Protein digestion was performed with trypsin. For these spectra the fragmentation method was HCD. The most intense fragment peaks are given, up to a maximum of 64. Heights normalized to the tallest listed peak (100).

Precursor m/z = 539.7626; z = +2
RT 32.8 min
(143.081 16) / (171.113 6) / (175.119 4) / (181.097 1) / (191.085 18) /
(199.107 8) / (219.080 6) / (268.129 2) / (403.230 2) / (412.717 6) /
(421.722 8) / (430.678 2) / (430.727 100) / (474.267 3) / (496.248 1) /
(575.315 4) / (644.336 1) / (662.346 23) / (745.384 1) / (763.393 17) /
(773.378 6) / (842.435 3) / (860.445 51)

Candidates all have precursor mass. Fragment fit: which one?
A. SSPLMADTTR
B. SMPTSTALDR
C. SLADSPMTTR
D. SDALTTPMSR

B
The b and y ion matches total 2 for A, 10 for B, 2 for C and 2 for D.

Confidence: high
Assigned peaks: 430.727 = y8++ | 860.445 = y8+ | 662.346 = y6+ | 191.085 = a2+ | 763.393 = y7+ | 199.107 = PT internal | 421.722 = y8-H2O++ | 219.080 = b2+ | 171.113 = PT-CO internal | 575.315 = y5+ | 175.119 = y1+ | 474.267 = y4+ | 842.435 = y8-H2O+ | 403.230 = y3+ | 644.336 = y6-H2O+ | 745.384 = y7-H2O+ | 496.248 = y9++ | 181.097 = PT-H2O internal